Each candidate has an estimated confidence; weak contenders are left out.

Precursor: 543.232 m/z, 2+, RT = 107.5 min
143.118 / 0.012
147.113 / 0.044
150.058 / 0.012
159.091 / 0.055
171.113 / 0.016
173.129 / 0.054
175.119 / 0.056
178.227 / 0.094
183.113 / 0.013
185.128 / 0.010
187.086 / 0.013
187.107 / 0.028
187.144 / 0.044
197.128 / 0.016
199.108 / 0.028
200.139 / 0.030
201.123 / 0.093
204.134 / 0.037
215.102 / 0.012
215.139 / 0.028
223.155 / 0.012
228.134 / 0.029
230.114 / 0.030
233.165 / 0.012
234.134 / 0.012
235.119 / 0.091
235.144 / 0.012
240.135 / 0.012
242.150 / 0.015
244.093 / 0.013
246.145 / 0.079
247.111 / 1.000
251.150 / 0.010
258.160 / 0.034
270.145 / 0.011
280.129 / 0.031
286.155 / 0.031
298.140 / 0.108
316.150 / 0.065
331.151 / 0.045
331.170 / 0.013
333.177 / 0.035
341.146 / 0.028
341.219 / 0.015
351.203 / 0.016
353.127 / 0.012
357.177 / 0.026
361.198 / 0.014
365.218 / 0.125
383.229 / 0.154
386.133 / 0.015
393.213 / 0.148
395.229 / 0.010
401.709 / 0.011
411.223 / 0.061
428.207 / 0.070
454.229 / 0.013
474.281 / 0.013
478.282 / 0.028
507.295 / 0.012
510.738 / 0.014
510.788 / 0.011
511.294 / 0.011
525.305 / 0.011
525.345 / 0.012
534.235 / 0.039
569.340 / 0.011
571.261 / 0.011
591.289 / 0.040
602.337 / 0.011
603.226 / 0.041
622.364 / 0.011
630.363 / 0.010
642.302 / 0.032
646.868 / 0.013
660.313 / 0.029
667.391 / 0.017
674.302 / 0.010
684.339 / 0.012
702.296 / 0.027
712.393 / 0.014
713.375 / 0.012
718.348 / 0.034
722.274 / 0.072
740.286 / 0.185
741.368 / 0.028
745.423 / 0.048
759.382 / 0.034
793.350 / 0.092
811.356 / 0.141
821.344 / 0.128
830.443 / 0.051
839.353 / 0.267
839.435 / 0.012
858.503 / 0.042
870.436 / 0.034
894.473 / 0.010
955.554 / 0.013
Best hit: HPNEIC(+45.99)VPM
Certainty: 95%
Modified residues: methylthio (MMTS) blocking on C6; Matched intensity: 45%; Source protein: Splicing factor 3A subunit 3 (Sf3a3, Q9D554); Protein positions: 98-106; Measured neutral mass: 1084.449 Da; Termini: one end was not made by the enzyme; Stretches of unproven order: H1-P2, N3-I5
Peak annotations: y1 150.058; y2 247.111; b2 235.119; b5 591.289; b6 740.286; b7 839.353; b3-18 331.151; b6-18 722.274; b7-18 821.344; a7 811.356; PNE internal 341.146; NEI internal 357.177; PNEI internal 454.229; PNEIC(+45.99) internal 603.226; PNEIC(+45.99)V internal 702.296

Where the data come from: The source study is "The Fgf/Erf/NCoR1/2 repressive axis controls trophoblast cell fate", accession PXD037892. Organism of origin: Mus musculus. Conditions of this sample: strain: TSGFP trophoblast stem cell line; material: trophoblast stem cells; genotype: Tbl1x-3xFlag overexpression; treatment: PD0325901; dose: 3 µM; extract: anti-FLAG co-immunoprecipitation of nuclear extract, on-bead digest; method: Orbitrap Fusion Lumos. Peptides were produced with trypsin as the protease. Note that fragmentation was by HCD.